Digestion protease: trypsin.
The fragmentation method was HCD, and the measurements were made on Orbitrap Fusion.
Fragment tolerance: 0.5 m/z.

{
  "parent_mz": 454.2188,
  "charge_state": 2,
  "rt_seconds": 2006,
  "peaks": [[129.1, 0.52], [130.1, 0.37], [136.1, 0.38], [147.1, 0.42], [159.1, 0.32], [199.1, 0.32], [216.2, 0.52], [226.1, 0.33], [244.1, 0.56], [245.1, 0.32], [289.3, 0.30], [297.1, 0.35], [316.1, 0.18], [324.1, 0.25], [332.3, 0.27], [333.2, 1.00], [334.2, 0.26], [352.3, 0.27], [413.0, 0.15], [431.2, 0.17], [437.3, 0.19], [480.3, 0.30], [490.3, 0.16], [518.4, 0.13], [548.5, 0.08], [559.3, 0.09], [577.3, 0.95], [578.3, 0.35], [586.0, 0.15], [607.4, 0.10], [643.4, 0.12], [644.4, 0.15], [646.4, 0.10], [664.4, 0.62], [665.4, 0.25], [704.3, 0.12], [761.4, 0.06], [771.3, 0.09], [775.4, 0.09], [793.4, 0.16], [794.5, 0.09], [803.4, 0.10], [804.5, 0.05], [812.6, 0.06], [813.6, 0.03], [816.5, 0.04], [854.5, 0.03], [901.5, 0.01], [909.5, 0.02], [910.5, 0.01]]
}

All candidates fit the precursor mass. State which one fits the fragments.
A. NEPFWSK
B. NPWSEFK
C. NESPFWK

C

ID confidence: 0.99
Labelled peaks: [(147.1, "y1 +K"), (333.2, "y2 +W"), (480.3, "y3 +F"), (577.3, "y4 +P"), (289.3, "y4++"), (664.4, "y5 +S"), (793.4, "y6 +E"), (244.1, "b2 +NE"), (761.4, "b6"), (129.1, "y1-H2O"), (316.1, "y2-NH3"), (559.3, "y4-H2O"), (646.4, "y5-H2O"), (775.4, "y6-H2O"), (226.1, "b2-H2O"), (216.2, "a2"), (159.1, "immonium W"), (578.3, "y4 isotope"), (665.4, "y5 isotope"), (794.5, "y6 isotope")]